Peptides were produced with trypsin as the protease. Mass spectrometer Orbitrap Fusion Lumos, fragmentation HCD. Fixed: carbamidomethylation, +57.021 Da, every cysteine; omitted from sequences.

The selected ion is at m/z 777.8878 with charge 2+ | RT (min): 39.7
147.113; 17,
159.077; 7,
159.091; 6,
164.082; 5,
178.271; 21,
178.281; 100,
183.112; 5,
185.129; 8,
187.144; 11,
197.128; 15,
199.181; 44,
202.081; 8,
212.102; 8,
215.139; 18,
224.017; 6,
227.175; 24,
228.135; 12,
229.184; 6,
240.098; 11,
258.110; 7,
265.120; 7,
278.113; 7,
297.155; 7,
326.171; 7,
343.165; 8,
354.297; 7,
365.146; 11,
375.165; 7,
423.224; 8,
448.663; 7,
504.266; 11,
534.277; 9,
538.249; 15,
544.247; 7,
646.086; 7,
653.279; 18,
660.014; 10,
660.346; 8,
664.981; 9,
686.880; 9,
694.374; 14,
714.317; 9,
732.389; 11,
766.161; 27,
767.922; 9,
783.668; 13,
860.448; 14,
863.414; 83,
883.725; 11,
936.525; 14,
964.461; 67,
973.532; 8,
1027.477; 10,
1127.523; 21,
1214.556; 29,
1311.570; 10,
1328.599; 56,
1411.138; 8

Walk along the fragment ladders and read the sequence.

The precursor is at m/z 777.8878, its charge is 2+, and its neutral mass is 1553.761 Da.

From the C-terminus, the y series, with water plus one proton (19.018) as its origin:
y1 147.113: +128.095 = K
y3 423.224: +276.111 = a mass that would fit E + F
y4 538.249: +115.025 = D
y5 653.279: +115.030 = D
y7 863.414: +210.135 = a mass that would fit L/I + P
y8 964.461: +101.047 = T
y9 1127.523: +163.062 = Y
y10 1214.556: +87.033 = S
y11 1328.599: +114.043 = N
From the final y ion to the whole peptide (MH+): 226.17 = tentatively L/I + L/I

The steps fix <gap 226.17>NSYT<gap 210.135>DD<gap 276.111>K, where a mass stands for residues that they leave open.

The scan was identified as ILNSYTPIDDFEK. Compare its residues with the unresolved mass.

226.17 = IL (calculated 226.168)
210.135 = PI (calculated 210.137)
276.111 = FE (calculated 276.111)
The whole peptide comes to 1553.761 Da, against 1553.761 measured.

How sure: very strong, 99%
Annotated peaks:
| m/z | ion |
|---|---|
| 863.414 | y7 |
| 964.461 | y8 |
| 1328.599 | y11 |
| 199.181 | a2 |
| 1214.556 | y10 |
| 227.175 | b2 |
| 1127.523 | y9 |
| 653.279 | y5 |
| 147.113 | y1 |
| 538.249 | y4 |
| 228.135 | int. LN |
| 365.146 | int. NSY |
| 1311.570 | y11-NH3 |
| 202.081 | int. NS |
| 423.224 | y3 |
| 265.120 | int. YT |
| 326.171 | int. PID |